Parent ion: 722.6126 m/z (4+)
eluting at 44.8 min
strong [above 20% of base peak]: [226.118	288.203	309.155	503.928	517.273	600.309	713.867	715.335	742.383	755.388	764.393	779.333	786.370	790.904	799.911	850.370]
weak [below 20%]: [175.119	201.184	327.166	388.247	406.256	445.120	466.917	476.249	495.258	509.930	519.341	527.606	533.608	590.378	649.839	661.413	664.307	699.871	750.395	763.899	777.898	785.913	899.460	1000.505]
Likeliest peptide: (itraq8)-TLAAHDRDNQTAPQTLADM(ox)GGDLR
Certainty: near certain, 99%
Alternatives: -
Chemical formula: C111[13C]7H195N38[15N]O43S
Calculated monoisotopic mass: 2886.4197 Da
Bonds covered: 14 of 23
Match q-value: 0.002
Source protein: HECT and RLD domain containing E3 ubiquitin protein ligase family member 1 (Herc1, A0A0G2JTT6)
Stretches of unproven order: H5-N9, P13-L16, G20-D22
Peaks accounted for:
- 288.203: y2
- 799.911: b12^2
- 755.388: b11-H2O^2
- 786.370: y15-H2O^2
- 226.118: PQ internal
- 764.393: b11^2
- 713.867: b10^2
- 309.155: PQT-H2O internal
- 600.309: y6-CH4SO
- 715.335: y7-CH4SO
- 790.904: b12-H2O^2
- 850.370: y8
- 517.273: y5
- 779.333: y7
- 1000.505: y10-CH4SO
- 476.249: b10^3
- 327.166: PQT internal
- 175.119: y1
- 590.378: b3
- 406.256: b1
- 899.460: y9-CH4SO
- 664.307: y6
- 519.341: b2
- 649.839: b9^2
- 661.413: b4
- 533.608: b12^3
- 509.930: b11^3

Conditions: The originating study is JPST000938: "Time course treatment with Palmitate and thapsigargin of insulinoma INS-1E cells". Organism of origin: Rattus rattus. Sample conditions: material: INS-1E insulinoma cells; strain: INS-1E. Proteolysis was carried out with trypsin. The spectra come from LTQ Orbitrap Velos, and fragmentation was by HCD.